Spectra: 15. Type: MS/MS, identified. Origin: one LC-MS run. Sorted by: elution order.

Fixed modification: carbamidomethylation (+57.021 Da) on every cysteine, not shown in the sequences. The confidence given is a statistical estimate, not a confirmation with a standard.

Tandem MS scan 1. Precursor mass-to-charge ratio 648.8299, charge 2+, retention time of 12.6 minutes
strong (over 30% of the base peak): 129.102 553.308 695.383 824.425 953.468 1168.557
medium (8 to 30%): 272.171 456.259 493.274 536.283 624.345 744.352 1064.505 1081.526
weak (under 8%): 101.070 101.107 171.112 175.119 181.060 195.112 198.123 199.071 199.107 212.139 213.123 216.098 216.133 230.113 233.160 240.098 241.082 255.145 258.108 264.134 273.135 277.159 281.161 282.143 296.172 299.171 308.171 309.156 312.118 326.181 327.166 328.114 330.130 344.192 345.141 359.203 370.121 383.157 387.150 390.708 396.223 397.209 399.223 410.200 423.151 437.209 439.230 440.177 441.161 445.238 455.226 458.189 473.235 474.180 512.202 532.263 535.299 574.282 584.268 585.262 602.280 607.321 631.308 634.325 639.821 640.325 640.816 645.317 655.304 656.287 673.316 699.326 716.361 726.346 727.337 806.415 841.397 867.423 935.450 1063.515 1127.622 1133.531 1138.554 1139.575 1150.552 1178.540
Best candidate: KSQEEAAPPSPR
Reliability: 0.99
Peak annotations: Imm-Q at 101.07, a1 at 101.11, y1 at 175.12, internal PP at 195.11, b2-H2O at 198.12, b2-NH3 at 199.11, internal SQ at 216.10, b2 at 216.13, internal QE-CO at 230.11, internal QE-H2O at 240.10, y2-NH3 at 255.15, internal QE at 258.11, internal PPS-H2O at 264.13, y2 at 272.17, internal PPS at 282.14, internal EEA-H2O at 312.12, b3-H2O at 326.18, b3-NH3 at 327.17, internal EEA at 330.13, b3 at 344.19, internal SQE at 345.14, y3 at 359.20, internal QEE at 387.15, y4-NH3 at 439.23, a4 at 445.24, b4-H2O at 455.23, y4 at 456.26, internal QEEA at 458.19, b4 at 473.24, internal SQEE at 474.18, y10-H2O^2+ at 532.26, y5-H2O at 535.30, y5-NH3 at 536.28, y5 at 553.31, a5 at 574.28, b5-H2O at 584.27, b5 at 602.28, y6-NH3 at 607.32, y6 at 624.35, p-H2O^2+ at 639.82, p-H2O^2+ M+1 at 640.33, a6 at 645.32, b6-H2O at 655.30, b6-NH3 at 656.29, b6 at 673.32, y7 at 695.38, a7 at 716.36, b7-H2O at 726.35, b7 at 744.35, y8-H2O at 806.42, y8 at 824.43, b8 at 841.40, y9-H2O at 935.45, y9 at 953.47, y10-H2O at 1063.52, y10-NH3 at 1064.51, y10 at 1081.53, y11-H2O at 1150.55, y11 at 1168.56

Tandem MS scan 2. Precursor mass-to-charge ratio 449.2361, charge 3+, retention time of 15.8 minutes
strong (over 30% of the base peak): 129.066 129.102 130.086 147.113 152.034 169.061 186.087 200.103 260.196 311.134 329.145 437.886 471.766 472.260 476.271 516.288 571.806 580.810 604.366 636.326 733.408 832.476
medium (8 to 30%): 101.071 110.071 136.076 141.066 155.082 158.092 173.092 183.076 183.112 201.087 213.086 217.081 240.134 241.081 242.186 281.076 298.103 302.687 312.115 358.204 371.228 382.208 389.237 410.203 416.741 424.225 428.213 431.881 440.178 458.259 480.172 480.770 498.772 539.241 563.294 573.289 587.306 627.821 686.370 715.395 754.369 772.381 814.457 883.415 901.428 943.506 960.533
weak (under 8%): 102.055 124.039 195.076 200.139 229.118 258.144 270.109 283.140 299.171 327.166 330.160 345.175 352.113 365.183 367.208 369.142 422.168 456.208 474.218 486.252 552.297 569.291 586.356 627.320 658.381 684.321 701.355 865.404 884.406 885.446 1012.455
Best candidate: GQEAQVEKSELK
Reliability: 0.99
Peak annotations: Imm-Q at 101.07, Imm-E at 102.06, y1-H2O at 129.10, y1-NH3 at 130.09, y1 at 147.11, a2 at 158.09, b2-NH3 at 169.06, internal EA-CO at 173.09, internal EA-H2O at 183.08, b2 at 186.09, internal AQ at 200.10, internal EA at 201.09, internal SE at 217.08, internal VE at 229.12, internal EK-H2O at 240.13, y2-H2O at 242.19, internal EK at 258.14, y2 at 260.20, b3-NH3 at 298.10, internal AQV at 299.17, y5^2+ at 302.69, internal QEA-H2O at 311.13, internal EKS-H2O at 327.17, internal QEA at 329.15, internal EKS at 345.18, y6-H2O^2+ at 358.20, y6^2+ at 367.21, b4-NH3 at 369.14, y3-H2O at 371.23, y3 at 389.24, y7^2+ at 416.74, internal EAQV at 428.21, y4-H2O at 458.26, y8-H2O^2+ at 471.77, y8-NH3^2+ at 472.26, internal EKSE at 474.22, y4 at 476.27, y8^2+ at 480.77, y9^2+ at 516.29, y10-H2O^2+ at 571.81, y10^2+ at 580.81, y5-H2O at 586.36, y5 at 604.37, y11-NH3^2+ at 636.33, y6-H2O at 715.40, y6 at 733.41, y7-H2O at 814.46, y7 at 832.48, y8-NH3 at 943.51, y8 at 960.53

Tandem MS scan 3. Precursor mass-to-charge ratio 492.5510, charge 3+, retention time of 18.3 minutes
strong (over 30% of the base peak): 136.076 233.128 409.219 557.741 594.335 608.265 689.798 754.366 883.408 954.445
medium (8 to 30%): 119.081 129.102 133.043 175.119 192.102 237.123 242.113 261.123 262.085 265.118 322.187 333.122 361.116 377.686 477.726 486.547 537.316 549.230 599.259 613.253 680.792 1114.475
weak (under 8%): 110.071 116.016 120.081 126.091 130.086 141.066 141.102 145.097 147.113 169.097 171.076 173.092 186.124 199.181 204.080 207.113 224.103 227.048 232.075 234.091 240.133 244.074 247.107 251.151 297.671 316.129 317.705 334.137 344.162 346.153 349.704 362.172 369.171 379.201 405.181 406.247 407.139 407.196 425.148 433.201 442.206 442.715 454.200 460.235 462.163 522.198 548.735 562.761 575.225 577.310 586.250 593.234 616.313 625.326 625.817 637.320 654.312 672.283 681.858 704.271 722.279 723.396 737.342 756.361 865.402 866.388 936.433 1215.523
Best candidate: PYTCAECGKSFR
Reliability: 0.99
Peak annotations: Imm-F at 120.08, Imm-C(cam) at 133.04, Imm-Y at 136.08, y1 at 175.12, internal GK at 186.12, internal CA-CO at 204.08, internal CA at 232.08, a2 at 233.13, internal TC-CO at 234.09, internal YT-CO at 237.12, internal TC-H2O at 244.07, internal YT-H2O at 247.11, b2 at 261.12, internal TC at 262.09, internal YT at 265.12, y5^2+ at 297.67, y2 at 322.19, internal TCA at 333.12, b3-H2O at 344.16, internal CGK at 346.15, internal CAE at 361.12, b3 at 362.17, y6-NH3^2+ at 369.17, y6^2+ at 377.69, internal YTC-H2O at 407.14, y3 at 409.22, internal YTC at 425.15, y7-H2O^2+ at 433.20, y7^2+ at 442.21, internal TCAE at 462.16, y8^2+ at 477.73, p-H2O^3+ at 486.55, b4 at 522.20, y4 at 537.32, y9-H2O^2+ at 548.74, y9-NH3^2+ at 549.23, y9^2+ at 557.74, b5-H2O at 575.23, y5-NH3 at 577.31, b5 at 593.23, y5 at 594.34, y10-H2O^2+ at 599.26, y10^2+ at 608.27, y11-H2O^2+ at 680.79, y11^2+ at 689.80, b6-H2O at 704.27, b6 at 722.28, y6-NH3 at 737.34, y6 at 754.37, y7-H2O at 865.40, y7-NH3 at 866.39, y7 at 883.41, y8-H2O at 936.43, y8 at 954.45, y9 at 1114.48, y10 at 1215.52

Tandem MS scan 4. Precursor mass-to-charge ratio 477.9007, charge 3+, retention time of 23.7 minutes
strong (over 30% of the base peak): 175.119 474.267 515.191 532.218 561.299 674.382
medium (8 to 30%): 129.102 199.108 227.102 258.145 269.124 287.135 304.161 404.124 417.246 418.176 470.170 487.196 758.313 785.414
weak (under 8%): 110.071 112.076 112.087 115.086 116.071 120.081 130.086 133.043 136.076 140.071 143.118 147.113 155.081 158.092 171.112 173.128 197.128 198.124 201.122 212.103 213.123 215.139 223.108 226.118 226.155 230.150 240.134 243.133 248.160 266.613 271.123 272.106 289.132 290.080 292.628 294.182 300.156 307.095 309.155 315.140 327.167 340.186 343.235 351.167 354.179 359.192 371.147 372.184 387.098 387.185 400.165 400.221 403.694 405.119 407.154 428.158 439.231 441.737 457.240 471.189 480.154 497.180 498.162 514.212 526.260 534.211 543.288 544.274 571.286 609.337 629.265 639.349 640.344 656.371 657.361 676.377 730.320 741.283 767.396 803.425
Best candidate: KCENPELSGLER
Reliability: 0.99
Peak annotations: Imm-R-NH3 at 112.09, Imm-C(cam) at 133.04, internal GL-CO at 143.12, y1-NH3 at 158.09, internal GL at 171.11, internal LS-CO at 173.13, y1 at 175.12, internal PE-CO at 199.11, internal LS at 201.12, internal NP at 212.10, internal EL-CO at 215.14, internal PE at 227.10, internal LSG-H2O at 240.13, internal EL at 243.13, internal LSG at 258.15, b4^2+ at 266.61, b2-H2O at 271.12, b2-NH3 at 272.11, y2-NH3 at 287.14, b2 at 289.13, internal CE at 290.08, internal GLE at 300.16, y2 at 304.16, b5^2+ at 315.14, internal PEL at 340.19, b6-NH3^2+ at 371.15, internal ELSG at 387.19, b3-H2O at 400.17, y3-NH3 at 400.22, internal CEN at 404.12, y3 at 417.25, b3 at 418.18, y8-H2O^2+ at 441.74, y4-NH3 at 457.24, y4 at 474.27, b4-H2O at 514.21, b4-NH3 at 515.19, b4 at 532.22, y5-H2O at 543.29, y5-NH3 at 544.27, y5 at 561.30, b5 at 629.27, y6-H2O at 656.37, y6-NH3 at 657.36, y6 at 674.38, a6 at 730.32, b6-NH3 at 741.28, b6 at 758.31, y7-H2O at 785.41, y7 at 803.43

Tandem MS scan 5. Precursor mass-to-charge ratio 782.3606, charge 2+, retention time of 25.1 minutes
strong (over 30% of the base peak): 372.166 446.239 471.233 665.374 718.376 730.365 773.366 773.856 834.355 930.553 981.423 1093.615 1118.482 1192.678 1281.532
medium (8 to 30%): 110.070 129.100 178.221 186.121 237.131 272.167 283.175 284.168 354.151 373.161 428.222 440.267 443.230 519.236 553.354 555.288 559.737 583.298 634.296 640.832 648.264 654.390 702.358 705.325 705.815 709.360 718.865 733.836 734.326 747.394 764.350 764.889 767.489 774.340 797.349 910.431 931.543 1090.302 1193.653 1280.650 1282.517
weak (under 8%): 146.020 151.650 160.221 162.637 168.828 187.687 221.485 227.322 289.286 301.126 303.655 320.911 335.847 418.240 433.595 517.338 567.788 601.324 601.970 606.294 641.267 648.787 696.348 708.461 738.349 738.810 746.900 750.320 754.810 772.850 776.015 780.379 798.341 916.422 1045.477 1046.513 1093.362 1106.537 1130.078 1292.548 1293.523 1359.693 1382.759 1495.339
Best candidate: PGKYHFWESCPR
Reliability: 0.99
Peak annotations: Imm-H at 110.07, y2 at 272.17, b3 at 283.18, b4-H2O at 428.22, b4 at 446.24, y4 at 519.24, y8^2+ at 559.74, b5 at 583.30, y9^2+ at 641.27, y10^2+ at 705.33, b6 at 730.37, y11^2+ at 733.84, p-H2O^2+ at 773.37, p-NH3^2+ at 773.86, y6 at 834.36, y7 at 981.42, b8 at 1045.48, y8 at 1118.48, y9 at 1281.53, b10 at 1292.55

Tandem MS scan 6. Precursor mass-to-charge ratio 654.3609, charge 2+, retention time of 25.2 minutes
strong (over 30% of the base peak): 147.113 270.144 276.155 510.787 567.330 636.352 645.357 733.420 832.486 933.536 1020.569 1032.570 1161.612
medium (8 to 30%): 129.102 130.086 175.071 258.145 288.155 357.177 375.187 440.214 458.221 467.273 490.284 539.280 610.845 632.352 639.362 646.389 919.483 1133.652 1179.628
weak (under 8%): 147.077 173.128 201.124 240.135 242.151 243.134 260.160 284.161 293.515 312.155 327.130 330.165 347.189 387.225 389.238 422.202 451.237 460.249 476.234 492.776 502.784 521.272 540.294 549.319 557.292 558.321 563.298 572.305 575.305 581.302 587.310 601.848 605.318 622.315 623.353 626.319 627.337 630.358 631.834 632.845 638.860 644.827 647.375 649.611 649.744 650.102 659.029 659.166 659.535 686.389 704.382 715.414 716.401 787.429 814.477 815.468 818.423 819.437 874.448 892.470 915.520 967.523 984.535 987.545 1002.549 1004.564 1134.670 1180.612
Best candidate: SSLSTVSRTLEK
Reliability: 0.99
Peak annotations: y1-H2O at 129.10, y1-NH3 at 130.09, a2 at 147.08, y1 at 147.11, internal SL-CO at 173.13, b2 at 175.07, internal SL at 201.12, internal LE at 243.13, y2-H2O at 258.15, a3 at 260.16, b3-H2O at 270.14, y2 at 276.16, b3 at 288.16, a4 at 347.19, b4-H2O at 357.18, b4 at 375.19, y3 at 389.24, b9-H2O^2+ at 451.24, b5-H2O at 458.22, b9^2+ at 460.25, y8^2+ at 467.27, b5 at 476.23, y4 at 490.28, y9^2+ at 510.79, b6-H2O at 557.29, y10-H2O^2+ at 558.32, y10^2+ at 567.33, b11-H2O^2+ at 572.31, b6 at 575.31, y11^2+ at 610.85, p-H2O^2+ at 645.36, y5 at 646.39, y6-H2O at 715.41, y6-NH3 at 716.40, y6 at 733.42, y7-H2O at 814.48, y7-NH3 at 815.47, y7 at 832.49, y8-H2O at 915.52, b9 at 919.48, y8 at 933.54, y9-H2O at 1002.55, y9 at 1020.57, b10 at 1032.57, y10 at 1133.65, b11 at 1161.61

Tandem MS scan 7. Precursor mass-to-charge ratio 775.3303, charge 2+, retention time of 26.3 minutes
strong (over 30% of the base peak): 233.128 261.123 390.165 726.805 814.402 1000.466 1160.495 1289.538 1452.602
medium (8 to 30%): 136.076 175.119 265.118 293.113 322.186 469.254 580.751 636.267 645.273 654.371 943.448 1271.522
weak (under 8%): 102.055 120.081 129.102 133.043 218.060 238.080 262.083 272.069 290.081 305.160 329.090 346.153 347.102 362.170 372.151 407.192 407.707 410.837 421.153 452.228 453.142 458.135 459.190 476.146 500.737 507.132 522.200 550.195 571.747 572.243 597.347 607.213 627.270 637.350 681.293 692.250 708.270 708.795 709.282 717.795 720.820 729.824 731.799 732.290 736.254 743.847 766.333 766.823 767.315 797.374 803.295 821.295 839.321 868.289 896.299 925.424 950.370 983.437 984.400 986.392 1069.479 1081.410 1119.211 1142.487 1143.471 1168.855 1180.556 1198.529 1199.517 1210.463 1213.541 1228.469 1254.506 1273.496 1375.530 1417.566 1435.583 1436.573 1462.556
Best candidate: PYECGECGKFFR
Reliability: 0.99
Peak annotations: Imm-E at 102.06, Imm-F at 120.08, Imm-C(cam) at 133.04, Imm-Y at 136.08, y1 at 175.12, internal CG at 218.06, a2 at 233.13, b2 at 261.12, internal EC-CO at 262.08, internal YE-CO at 265.12, internal EC-H2O at 272.07, internal EC at 290.08, internal YE at 293.11, y2-NH3 at 305.16, y2 at 322.19, internal ECG-H2O at 329.09, internal CGK at 346.15, internal ECG at 347.10, a3 at 362.17, b3-H2O at 372.15, b3 at 390.17, y6^2+ at 407.71, y3-NH3 at 452.23, internal YEC at 453.14, y3 at 469.25, internal ECGE at 476.15, y8^2+ at 500.74, internal CGEC at 507.13, a4 at 522.20, b4 at 550.20, y9-H2O^2+ at 571.75, y9-NH3^2+ at 572.24, y9^2+ at 580.75, y4 at 597.35, b5 at 607.21, y10-H2O^2+ at 636.27, y5-NH3 at 637.35, y10^2+ at 645.27, y5 at 654.37, a6 at 708.27, y11-H2O^2+ at 717.80, y11^2+ at 726.81, b6 at 736.25, p-NH3^2+ at 766.82, y6-NH3 at 797.37, y6 at 814.40, y7 at 943.45, y8-NH3 at 983.44, y8 at 1000.47, b9 at 1081.41, y9-H2O at 1142.49, y9-NH3 at 1143.47, y9 at 1160.50, b10-H2O at 1210.46, b10 at 1228.47, y10-H2O at 1271.52, y10 at 1289.54, b11 at 1375.53, y11-NH3 at 1435.58, y11-NH3 M+1 at 1436.57, y11 at 1452.60

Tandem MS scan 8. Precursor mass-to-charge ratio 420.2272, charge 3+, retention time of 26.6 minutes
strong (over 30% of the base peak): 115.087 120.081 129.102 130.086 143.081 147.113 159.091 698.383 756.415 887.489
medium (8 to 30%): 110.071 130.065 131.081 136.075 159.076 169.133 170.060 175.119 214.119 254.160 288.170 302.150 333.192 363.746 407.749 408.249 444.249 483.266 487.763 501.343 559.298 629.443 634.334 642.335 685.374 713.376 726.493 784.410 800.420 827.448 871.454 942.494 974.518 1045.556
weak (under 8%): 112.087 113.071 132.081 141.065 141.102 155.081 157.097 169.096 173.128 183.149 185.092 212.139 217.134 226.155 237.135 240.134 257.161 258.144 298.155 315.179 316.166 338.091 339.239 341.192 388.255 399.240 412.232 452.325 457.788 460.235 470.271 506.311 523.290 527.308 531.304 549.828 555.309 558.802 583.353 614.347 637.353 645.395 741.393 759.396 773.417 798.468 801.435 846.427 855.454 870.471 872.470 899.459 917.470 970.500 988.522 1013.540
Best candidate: AAAASPRPGFWK
Reliability: 0.99
Peak annotations: Imm-R-NH3 at 112.09, a2 at 115.09, Imm-F at 120.08, y1-H2O at 129.10, y1-NH3 at 130.09, internal AS-CO at 131.08, internal AS-H2O at 141.07, b2 at 143.08, y1 at 147.11, internal PG at 155.08, internal SP-CO at 157.10, internal AS at 159.08, Imm-W at 159.09, internal SP at 185.09, b3 at 214.12, internal PR at 254.16, internal PGF at 302.15, y2-H2O at 315.18, y2-NH3 at 316.17, y2 at 333.19, internal SPR at 341.19, internal ASPR at 412.23, y7^2+ at 444.25, y8^2+ at 487.76, y10^2+ at 558.80, y5 at 634.33, y7 at 887.49, y8 at 974.52, y9 at 1045.56

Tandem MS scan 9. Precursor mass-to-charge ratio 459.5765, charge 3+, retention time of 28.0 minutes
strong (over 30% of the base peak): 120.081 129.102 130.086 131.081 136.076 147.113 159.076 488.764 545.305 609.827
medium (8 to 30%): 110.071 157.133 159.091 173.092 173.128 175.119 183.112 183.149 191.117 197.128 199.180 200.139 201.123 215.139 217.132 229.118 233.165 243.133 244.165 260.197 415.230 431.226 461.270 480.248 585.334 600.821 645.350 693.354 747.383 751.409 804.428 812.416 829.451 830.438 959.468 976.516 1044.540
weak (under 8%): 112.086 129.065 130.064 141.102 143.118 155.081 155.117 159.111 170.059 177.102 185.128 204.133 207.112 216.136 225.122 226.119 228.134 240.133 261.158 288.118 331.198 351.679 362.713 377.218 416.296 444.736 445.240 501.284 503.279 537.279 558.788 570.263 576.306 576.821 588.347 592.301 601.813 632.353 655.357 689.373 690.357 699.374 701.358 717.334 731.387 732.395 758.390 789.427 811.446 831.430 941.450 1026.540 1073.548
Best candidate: SAEIFPRDSNLK
Reliability: 0.99
Peak annotations: Imm-R-NH3 at 112.09, Imm-F at 120.08, y1-H2O at 129.10, y1-NH3 at 130.09, a2 at 131.08, y1 at 147.11, b2 at 159.08, internal NL-CO at 200.14, internal EI-CO at 215.14, internal EI-H2O at 225.12, internal NL at 228.13, internal IF-CO at 233.17, internal EI at 243.13, y2 at 260.20, internal IF at 261.16, b3 at 288.12, y7^2+ at 415.23, y4 at 461.27, y8-NH3^2+ at 480.25, y8^2+ at 488.76, y9^2+ at 545.31, internal PRDSN at 570.26, y5 at 576.31, y10-H2O^2+ at 600.82, y10^2+ at 609.83, y11^2+ at 645.35, y6 at 732.40, y7-H2O at 811.45, y7-NH3 at 812.42, y7 at 829.45, y8 at 976.52

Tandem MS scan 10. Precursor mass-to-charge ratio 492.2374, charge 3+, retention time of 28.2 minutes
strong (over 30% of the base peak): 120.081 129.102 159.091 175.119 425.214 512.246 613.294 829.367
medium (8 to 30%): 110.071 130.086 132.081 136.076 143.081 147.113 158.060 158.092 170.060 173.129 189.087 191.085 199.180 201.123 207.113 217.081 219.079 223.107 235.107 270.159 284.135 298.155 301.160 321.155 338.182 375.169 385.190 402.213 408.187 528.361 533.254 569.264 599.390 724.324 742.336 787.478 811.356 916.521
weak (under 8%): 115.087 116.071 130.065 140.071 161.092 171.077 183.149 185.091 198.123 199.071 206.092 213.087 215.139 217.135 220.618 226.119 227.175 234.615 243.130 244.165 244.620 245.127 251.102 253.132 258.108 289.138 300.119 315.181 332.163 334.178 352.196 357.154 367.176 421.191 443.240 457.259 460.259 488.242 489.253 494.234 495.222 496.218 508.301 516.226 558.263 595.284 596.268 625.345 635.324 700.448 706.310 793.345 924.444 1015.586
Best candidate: WKSMISETSSYR
Reliability: 0.99
Peak annotations: Imm-Y at 136.08, b2^2+ at 158.09, Imm-W at 159.09, internal TS-CO at 161.09, internal TS-H2O at 171.08, internal IS-CO at 173.13, y1 at 175.12, internal TS at 189.09, internal SM-CO at 191.09, internal SE-H2O at 199.07, internal IS at 201.12, internal SE at 217.08, internal SM at 219.08, internal SY-CO at 223.11, internal SY at 251.10, b2-NH3 at 298.16, b2 at 315.18, y2-NH3 at 321.16, internal SMI at 332.16, y2 at 338.18, b3-NH3 at 385.19, b3 at 402.21, y3-NH3 at 408.19, y3 at 425.21, internal KSMI at 460.26, y4-H2O at 494.23, y4-NH3 at 495.22, y4 at 512.25, b4-NH3 at 516.23, b4 at 533.25, b10^2+ at 569.26, y5-H2O at 595.28, y5-NH3 at 596.27, y5 at 613.29, y6-H2O at 724.32, y6 at 742.34, y7-H2O at 811.36, y7 at 829.37, y8-H2O at 924.44

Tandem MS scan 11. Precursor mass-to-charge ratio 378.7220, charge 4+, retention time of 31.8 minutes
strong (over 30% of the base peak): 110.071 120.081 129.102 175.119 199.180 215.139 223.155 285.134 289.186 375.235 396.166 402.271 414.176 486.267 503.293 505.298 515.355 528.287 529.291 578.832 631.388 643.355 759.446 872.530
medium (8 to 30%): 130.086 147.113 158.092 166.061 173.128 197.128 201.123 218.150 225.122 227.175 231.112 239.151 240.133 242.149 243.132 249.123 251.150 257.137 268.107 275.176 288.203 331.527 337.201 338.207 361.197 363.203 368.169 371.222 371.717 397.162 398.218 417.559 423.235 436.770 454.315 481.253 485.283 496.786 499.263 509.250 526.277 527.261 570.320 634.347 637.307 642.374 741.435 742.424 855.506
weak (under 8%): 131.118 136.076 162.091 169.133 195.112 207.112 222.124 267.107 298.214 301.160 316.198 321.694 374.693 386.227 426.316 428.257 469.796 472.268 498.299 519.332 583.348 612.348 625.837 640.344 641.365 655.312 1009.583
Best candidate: LLEFHIQKQSIR
Reliability: 0.99
Peak annotations: Imm-H at 110.07, Imm-F at 120.08, y1-NH3 at 158.09, internal SI-CO at 173.13, y1 at 175.12, a2 at 199.18, internal SI at 201.12, internal LE-CO at 215.14, internal HI-CO at 223.16, internal LE-H2O at 225.12, b2 at 227.18, internal IQ at 242.15, internal LE at 243.13, internal HI at 251.15, internal FH-CO at 257.14, internal FH at 285.13, y2 at 288.20, y5^2+ at 316.20, b8^3+ at 337.20, b3-H2O at 338.21, y6-H2O^2+ at 371.22, y6-NH3^2+ at 371.72, y3 at 375.24, y9^3+ at 386.23, internal EFH-H2O at 396.17, internal FHI at 398.22, internal EFH at 414.18, y7-NH3^2+ at 428.26, y7^2+ at 436.77, y4-H2O at 485.28, y4-NH3 at 486.27, b8-NH3^2+ at 496.79, b8^2+ at 505.30, internal FHIQ at 526.28, internal LEFH at 527.26, y9-NH3^2+ at 570.32, y9^2+ at 578.83, a5 at 612.35, y5 at 631.39, y10-H2O^2+ at 634.35, b5 at 640.34, y10^2+ at 643.36, y6-H2O at 741.44, y6-NH3 at 742.42, y6 at 759.45, y7-NH3 at 855.51, y7 at 872.53, b8 at 1009.58

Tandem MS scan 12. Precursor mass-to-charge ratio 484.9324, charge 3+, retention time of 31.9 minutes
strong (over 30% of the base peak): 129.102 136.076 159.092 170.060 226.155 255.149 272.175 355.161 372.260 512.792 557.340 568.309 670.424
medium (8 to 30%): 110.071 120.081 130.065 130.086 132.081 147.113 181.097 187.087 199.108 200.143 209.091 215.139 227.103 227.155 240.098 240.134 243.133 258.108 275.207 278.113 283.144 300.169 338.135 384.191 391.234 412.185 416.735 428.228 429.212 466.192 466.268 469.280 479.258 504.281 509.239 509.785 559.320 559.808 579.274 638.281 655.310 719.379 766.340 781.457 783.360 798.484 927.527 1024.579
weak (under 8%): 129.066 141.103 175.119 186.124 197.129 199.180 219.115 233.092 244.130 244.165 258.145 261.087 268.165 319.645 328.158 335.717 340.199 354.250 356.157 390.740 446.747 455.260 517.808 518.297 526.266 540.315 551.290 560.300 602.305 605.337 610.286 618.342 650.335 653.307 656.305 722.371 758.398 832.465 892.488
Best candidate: WIEPEQLANPKK
Reliability: 0.99
Peak annotations: y1-H2O at 129.10, y1-NH3 at 130.09, y1 at 147.11, Imm-W at 159.09, internal EP-CO at 199.11, internal EP-H2O at 209.09, internal IE-CO at 215.14, internal PK at 226.16, internal EP at 227.10, internal EQ-H2O at 240.10, internal IE at 243.13, internal EQ at 258.11, a2 at 272.18, y2 at 275.21, b2 at 300.17, y6^2+ at 335.72, internal NPK at 340.20, y3-H2O at 354.25, internal PEQ at 355.16, y3 at 372.26, y7-NH3^2+ at 391.23, b3 at 429.21, y8-H2O^2+ at 455.26, y4-NH3 at 469.28, p-NH3^3+ at 479.26, y9-NH3^2+ at 504.28, y9^2+ at 512.79, b4 at 526.27, y5-NH3 at 540.32, y5 at 557.34, y10-H2O^2+ at 568.31, b5 at 655.31, y6 at 670.42, b6-NH3 at 766.34, y7-NH3 at 781.46, b6 at 783.36, y7 at 798.48, y8 at 927.53, y9 at 1024.58

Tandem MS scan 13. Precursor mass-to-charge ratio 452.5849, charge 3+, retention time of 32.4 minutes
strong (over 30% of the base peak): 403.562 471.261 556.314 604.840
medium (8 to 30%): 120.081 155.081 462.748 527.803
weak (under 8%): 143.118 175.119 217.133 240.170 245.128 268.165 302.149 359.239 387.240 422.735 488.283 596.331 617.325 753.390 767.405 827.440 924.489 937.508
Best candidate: FPGIPAREELAR
Reliability: 0.99
Peak annotations: Imm-F at 120.08, internal PG at 155.08, y1 at 175.12, a2 at 217.13, b2 at 245.13, internal PGI at 268.17, b3 at 302.15, y3 at 359.24, y11^3+ at 403.56, y7^2+ at 422.74, y8-NH3^2+ at 462.75, y8^2+ at 471.26, y4 at 488.28, y9^2+ at 527.80, y10^2+ at 556.31, y11-NH3^2+ at 596.33, y11^2+ at 604.84, y5 at 617.33, y7-NH3 at 827.44, y8-NH3 at 924.49

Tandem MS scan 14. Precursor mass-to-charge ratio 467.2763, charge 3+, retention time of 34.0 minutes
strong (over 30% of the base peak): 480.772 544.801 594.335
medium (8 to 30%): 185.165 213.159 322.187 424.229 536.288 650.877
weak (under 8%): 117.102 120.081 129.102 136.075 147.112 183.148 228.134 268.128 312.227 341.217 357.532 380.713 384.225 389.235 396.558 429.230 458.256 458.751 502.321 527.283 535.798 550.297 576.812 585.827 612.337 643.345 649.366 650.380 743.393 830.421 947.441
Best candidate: VLVQLSPQFRGR
Reliability: 0.99
Peak annotations: Imm-F at 120.08, a2 at 185.17, b2 at 213.16, internal VQ at 228.13, b3 at 312.23, internal LVQ at 341.22, y6^2+ at 380.71, y10^3+ at 396.56, y7^2+ at 424.23, y8^2+ at 480.77, y9-H2O^2+ at 535.80, y9-NH3^2+ at 536.29, y9^2+ at 544.80, y10-NH3^2+ at 585.83, y10^2+ at 594.34, y11^2+ at 650.88, y6-NH3 at 743.39, y7-NH3 at 830.42

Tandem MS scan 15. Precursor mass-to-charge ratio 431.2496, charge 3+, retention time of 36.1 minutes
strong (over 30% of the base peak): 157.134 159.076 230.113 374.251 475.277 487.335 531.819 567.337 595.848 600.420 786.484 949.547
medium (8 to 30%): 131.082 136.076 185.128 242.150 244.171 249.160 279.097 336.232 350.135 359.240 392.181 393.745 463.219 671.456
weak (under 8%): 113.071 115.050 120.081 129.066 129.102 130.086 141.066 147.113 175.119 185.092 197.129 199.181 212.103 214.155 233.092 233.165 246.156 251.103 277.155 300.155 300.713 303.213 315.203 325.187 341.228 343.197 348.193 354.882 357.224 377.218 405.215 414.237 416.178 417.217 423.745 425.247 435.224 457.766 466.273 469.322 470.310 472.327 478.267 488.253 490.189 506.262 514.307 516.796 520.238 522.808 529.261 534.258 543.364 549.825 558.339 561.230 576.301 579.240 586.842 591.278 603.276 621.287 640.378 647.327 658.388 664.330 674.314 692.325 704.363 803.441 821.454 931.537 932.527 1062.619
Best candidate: TGAIYDAILARK
Reliability: 0.99
Peak annotations: internal GA at 129.07, y1-H2O at 129.10, y1-NH3 at 130.09, a2 at 131.08, Imm-Y at 136.08, b2-H2O at 141.07, y1 at 147.11, internal AI-CO at 157.13, b2 at 159.08, internal AI at 185.13, b3-H2O at 212.10, b3 at 230.11, internal GAI at 242.15, y4^2+ at 244.17, internal IY-CO at 249.16, internal YD-CO at 251.10, internal IY at 277.16, internal YD at 279.10, internal DAI at 300.16, y5^2+ at 300.71, y2 at 303.21, a4 at 315.20, b4-H2O at 325.19, y6^2+ at 336.23, internal LAR at 341.23, b4 at 343.20, internal AIY at 348.19, internal YDA at 350.14, y9^3+ at 354.88, y3-NH3 at 357.22, y3 at 374.25, internal IYD at 392.18, y7^2+ at 393.75, internal GAIY at 405.22, p-H2O^3+ at 425.25, internal AIYD at 463.22, y8-H2O^2+ at 466.27, y4-H2O at 469.32, y4-NH3 at 470.31, y8^2+ at 475.28, a5 at 478.27, y4 at 487.34, b5-H2O at 488.25, b5 at 506.26, y9-H2O^2+ at 522.81, y9^2+ at 531.82, y10^2+ at 567.34, y11-H2O^2+ at 586.84, y11^2+ at 595.85, y5 at 600.42, b6-H2O at 603.28, b6 at 621.29, a7 at 664.33, y6 at 671.46, b7-H2O at 674.31, b7 at 692.33, y7 at 786.48, y8-H2O at 931.54, y8-NH3 at 932.53, y8 at 949.55

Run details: Conditions of this sample: run type: standard. MS/MS fragmentation: HCD. The sample consists of synthetic peptides.